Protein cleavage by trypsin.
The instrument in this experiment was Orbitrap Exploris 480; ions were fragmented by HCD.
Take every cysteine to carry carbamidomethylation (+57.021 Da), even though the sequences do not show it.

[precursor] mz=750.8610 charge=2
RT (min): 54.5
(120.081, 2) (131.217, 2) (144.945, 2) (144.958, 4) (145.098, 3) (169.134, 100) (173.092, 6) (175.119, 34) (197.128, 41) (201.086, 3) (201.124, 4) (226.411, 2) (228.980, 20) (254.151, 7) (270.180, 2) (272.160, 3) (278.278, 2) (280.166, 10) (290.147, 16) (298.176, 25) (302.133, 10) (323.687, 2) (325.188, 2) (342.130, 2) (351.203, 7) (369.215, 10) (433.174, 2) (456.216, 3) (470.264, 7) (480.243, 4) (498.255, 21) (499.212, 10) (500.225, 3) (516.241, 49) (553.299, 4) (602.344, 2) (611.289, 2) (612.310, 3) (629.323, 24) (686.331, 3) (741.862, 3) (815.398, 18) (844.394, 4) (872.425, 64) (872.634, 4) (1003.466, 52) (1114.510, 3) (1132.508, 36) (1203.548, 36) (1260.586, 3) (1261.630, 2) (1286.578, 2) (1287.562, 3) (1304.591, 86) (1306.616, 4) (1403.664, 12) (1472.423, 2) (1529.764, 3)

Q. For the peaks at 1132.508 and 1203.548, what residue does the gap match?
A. The spacing comes out at 71.040. That corresponds to alanine (A), residue mass 71.037.

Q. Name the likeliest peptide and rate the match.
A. PVTAEMGWLPEDR (near certain)

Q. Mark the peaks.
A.
int TA-CO: 145.098
a(2): 169.134
int TA: 173.092
y(1): 175.119
b(2): 197.128
int AE: 201.086
int VT: 201.124
int VTA-H2O: 254.151
a(3): 270.180
int VTA: 272.160
b(3)-H2O: 280.166
y(2): 290.147
b(3): 298.176
int TAE: 302.133
int PED: 342.130
b(4)-H2O: 351.203
b(4): 369.215
int TAEM: 433.174
a(5): 470.264
b(5)-H2O: 480.243
b(5): 498.255
y(4)-NH3: 499.212
y(4): 516.241
b(6)-H2O: 611.289
y(5): 629.323
precursor-H2O++: 741.862
y(6): 815.398
y(7): 872.425
y(8): 1003.466
y(9): 1132.508
y(10): 1203.548
y(11)-H2O: 1286.578
y(11)-NH3: 1287.562
y(11): 1304.591
y(12): 1403.664

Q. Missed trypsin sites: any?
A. None present.